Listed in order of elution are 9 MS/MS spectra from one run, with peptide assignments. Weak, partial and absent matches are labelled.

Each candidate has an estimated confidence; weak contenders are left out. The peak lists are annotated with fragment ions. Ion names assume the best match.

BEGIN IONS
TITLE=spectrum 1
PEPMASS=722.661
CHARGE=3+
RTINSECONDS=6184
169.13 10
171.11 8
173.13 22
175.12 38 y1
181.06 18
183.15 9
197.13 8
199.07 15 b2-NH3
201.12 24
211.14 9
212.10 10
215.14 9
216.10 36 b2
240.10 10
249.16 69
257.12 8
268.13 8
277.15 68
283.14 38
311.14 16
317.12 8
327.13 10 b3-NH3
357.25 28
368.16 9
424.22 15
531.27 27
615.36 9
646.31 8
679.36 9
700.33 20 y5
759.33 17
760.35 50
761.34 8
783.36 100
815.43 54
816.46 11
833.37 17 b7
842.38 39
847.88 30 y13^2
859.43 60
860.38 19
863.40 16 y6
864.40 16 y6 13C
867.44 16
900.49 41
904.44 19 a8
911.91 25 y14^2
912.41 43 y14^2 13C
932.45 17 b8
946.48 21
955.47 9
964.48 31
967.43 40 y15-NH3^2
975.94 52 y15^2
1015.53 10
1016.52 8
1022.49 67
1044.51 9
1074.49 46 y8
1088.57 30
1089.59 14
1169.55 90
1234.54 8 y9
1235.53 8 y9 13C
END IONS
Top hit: SQQQEPLVC(+57.02)PNYQSYFR plus a sodium ion in place of a proton (+21.982 Da), site not determined (prob. 90%)

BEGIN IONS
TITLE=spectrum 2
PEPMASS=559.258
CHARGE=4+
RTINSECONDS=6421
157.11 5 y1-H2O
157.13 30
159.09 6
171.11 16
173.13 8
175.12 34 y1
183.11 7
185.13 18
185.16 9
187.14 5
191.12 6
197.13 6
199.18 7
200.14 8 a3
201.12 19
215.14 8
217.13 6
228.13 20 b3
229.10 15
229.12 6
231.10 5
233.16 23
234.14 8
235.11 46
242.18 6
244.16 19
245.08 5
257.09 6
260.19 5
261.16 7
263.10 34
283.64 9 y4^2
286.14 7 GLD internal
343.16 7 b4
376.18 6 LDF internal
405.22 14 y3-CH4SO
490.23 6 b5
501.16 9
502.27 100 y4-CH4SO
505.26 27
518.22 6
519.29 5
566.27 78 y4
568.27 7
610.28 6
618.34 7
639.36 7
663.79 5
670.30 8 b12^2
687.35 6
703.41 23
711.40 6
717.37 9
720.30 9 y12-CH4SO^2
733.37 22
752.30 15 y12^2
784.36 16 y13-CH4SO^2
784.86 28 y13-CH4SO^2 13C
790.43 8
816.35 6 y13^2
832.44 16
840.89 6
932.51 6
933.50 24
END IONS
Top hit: GGLDFLKDDENINSQPFM(+15.99)R and a sodium ion in place of a proton (+21.982 Da), position not fixed by the fragments (prob. 40%)

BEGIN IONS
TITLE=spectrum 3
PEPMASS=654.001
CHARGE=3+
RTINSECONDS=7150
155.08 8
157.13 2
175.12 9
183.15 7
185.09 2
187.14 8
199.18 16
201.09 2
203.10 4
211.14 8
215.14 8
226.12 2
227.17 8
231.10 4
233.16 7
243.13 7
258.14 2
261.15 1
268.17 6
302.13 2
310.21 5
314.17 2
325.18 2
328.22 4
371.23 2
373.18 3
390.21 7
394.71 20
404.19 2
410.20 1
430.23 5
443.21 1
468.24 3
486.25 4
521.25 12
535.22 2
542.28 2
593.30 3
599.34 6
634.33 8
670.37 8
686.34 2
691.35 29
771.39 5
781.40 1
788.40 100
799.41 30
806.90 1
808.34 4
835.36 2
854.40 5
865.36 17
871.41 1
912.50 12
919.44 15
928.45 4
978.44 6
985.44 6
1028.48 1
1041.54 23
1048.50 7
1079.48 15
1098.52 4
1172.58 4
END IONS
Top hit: no reliable match

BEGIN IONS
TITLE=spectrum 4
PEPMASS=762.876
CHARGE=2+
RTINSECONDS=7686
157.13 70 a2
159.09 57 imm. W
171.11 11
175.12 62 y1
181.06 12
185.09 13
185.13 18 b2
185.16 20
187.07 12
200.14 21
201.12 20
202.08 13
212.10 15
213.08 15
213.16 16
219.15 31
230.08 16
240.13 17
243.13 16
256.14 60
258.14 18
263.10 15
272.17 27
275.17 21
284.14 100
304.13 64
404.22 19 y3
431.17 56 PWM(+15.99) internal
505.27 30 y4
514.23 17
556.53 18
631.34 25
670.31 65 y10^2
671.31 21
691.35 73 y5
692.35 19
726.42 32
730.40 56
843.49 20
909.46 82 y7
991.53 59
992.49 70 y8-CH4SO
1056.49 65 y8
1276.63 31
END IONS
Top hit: AIPWM(+15.99)FAWTQTR selected as M+1 (prob. 99%)
Molecular formula: C72H102N18O17S
Order not fixed by the main ion series: A1-I2, P3-W4, F6-A7, Q10-T11

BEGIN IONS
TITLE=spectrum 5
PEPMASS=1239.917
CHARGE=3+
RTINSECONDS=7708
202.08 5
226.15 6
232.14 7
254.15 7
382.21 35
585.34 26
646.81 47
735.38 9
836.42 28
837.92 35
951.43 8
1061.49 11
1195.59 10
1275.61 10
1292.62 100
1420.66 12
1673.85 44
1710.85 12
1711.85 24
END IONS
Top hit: unknown

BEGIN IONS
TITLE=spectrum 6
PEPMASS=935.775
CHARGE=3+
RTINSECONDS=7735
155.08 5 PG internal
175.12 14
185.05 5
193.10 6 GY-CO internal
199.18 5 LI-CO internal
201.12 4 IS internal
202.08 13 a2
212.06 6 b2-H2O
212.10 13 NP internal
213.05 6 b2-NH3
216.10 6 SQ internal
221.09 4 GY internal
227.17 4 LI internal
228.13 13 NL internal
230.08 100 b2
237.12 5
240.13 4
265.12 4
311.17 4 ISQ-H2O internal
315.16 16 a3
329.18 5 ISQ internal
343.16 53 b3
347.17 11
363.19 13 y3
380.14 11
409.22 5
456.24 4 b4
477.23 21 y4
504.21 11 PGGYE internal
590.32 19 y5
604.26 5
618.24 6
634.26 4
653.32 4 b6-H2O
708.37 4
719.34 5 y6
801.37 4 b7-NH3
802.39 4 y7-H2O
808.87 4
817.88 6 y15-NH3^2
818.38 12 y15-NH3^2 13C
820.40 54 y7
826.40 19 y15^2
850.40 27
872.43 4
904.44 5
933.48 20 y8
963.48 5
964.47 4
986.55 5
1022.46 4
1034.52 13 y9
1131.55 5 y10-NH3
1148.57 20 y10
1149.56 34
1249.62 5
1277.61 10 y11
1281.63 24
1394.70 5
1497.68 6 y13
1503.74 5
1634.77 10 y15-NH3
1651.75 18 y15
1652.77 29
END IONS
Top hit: DNLISQFGYNPGGYENTITELNSEK selected as M+2 (prob. 98%)
Molecular formula: C122H183N31O45
Order not fixed by the main ion series: D1-N2, S5-N10, P11-G12, G13-Y14, S23-K25

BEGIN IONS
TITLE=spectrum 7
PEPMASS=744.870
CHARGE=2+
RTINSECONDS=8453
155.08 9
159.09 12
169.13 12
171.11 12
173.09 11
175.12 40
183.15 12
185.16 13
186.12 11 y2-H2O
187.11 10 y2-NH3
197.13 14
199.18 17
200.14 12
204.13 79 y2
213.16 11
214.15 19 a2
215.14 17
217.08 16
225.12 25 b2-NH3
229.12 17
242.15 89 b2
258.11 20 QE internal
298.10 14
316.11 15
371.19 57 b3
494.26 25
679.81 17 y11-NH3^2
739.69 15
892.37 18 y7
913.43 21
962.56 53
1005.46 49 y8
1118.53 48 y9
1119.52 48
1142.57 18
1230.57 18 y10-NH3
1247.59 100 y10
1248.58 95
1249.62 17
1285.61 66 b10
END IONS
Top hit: IQELLQEFFDGK plus a sodium ion in place of a proton (+21.982 Da), site not determined (prob. 40%)

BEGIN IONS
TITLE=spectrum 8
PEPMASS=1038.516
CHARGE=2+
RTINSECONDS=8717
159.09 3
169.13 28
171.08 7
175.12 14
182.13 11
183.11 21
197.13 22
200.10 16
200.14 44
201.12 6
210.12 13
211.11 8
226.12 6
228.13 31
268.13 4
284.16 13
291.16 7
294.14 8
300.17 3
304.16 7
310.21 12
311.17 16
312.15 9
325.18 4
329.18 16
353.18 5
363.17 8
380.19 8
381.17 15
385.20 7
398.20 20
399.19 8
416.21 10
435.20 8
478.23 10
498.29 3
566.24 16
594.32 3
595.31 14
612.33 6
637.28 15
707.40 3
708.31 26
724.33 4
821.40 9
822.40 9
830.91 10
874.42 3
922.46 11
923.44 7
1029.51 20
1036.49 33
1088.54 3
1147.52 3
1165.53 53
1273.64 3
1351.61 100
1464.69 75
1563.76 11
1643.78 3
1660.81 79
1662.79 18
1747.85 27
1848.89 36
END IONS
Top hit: unknown

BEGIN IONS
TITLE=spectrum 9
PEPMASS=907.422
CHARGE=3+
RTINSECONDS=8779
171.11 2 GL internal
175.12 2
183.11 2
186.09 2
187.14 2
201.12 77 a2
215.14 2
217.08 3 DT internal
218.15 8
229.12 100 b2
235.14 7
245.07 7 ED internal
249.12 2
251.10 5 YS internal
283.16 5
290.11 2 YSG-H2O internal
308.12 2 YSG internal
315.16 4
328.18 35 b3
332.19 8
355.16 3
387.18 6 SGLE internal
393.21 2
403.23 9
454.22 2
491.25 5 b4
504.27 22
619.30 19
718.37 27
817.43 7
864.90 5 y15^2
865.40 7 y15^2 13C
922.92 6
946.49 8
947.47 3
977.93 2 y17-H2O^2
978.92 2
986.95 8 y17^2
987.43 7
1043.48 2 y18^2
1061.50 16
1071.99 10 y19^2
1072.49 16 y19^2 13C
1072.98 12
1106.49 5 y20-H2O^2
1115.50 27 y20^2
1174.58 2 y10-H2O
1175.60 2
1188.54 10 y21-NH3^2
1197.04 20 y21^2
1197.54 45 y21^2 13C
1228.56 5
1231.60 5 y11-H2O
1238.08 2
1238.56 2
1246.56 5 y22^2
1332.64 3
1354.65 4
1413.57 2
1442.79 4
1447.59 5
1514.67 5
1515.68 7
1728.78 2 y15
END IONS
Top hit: DLVYSGLEDTM(+15.99)CKGMQETVETARK (prob. 70%); DLVYSGLEDTMCKGM(+15.99)QETVETARK (prob. 20%)
These differ only in where the modification sits.

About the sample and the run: Digested with trypsin. Measurements were performed with Q Exactive as the instrument.